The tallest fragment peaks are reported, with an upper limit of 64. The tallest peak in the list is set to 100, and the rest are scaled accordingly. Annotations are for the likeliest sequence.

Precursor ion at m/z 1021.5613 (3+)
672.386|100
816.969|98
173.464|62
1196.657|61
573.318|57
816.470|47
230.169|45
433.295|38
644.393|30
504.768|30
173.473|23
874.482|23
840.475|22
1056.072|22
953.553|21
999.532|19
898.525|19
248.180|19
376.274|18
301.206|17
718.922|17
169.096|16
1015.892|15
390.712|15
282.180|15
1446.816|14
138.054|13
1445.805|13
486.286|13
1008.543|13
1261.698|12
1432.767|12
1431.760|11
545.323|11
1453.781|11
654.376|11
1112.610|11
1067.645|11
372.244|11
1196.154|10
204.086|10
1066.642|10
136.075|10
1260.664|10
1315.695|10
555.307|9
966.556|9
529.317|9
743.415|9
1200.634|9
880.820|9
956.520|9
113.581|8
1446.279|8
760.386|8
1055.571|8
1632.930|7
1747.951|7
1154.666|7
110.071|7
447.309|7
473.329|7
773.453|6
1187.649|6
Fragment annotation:
* 136.075 = imm Y
* 230.169 = whole tag
* 282.180 = int. PAI
* 301.206 = b1
* 372.244 = b2
* 376.274 = y1
* 433.295 = y2
* 486.286 = b3
* 545.323 = a4
* 555.307 = b4-H2O
* 573.318 = b4
* 644.393 = a5
* 654.376 = b5-H2O
* 672.386 = b5
* 816.470 = y13++
* 840.475 = b7
* 898.525 = y6
* 953.553 = b8
* 1015.892 = precursor-NH3+++
* 1055.571 = y17++
* 1066.642 = b9
* 1067.645 = b9 13C
* 1187.649 = y20-NH3++
* 1196.154 = y20++
* 1261.698 = y9
* 1315.695 = b23++
* 1431.760 = b12
* 1432.767 = b12 13C
First choice: (tmt)-AANSVPAILSYN(deam)SVALSYLPRPDGK(tmt)
Confidence in the match: fairly confident, 85%
Alternative assignments: anything else [doubtful, 15%]
Molecular formula: C133[13C]8H226N32[15N]2O41
Calculated monoisotopic mass: 3061.6854 Da
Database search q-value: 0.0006
Protein: Carboxylic ester hydrolase (CTHT_0020750, G0S3E7)
Residues: 319-343
Measured neutral mass: 3061.662 Da
Residues the ladder does not order: P6-A7, S10-N12, S13-L16, S17-L19, P20-D23

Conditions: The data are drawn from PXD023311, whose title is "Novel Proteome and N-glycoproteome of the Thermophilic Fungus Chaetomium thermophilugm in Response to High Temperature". Origin (species): Thermochaetoides thermophila. Sample conditions: strain: CGMCC 3.17990; material: mycelium; medium: CCM medium; time: 3 days growth; temperature: 30, 50 and 55 °C mixed in one TMT set; fraction: 1. The digestion used trypsin. The instrument was Q Exactive Plus, and the fragmentation method was HCD.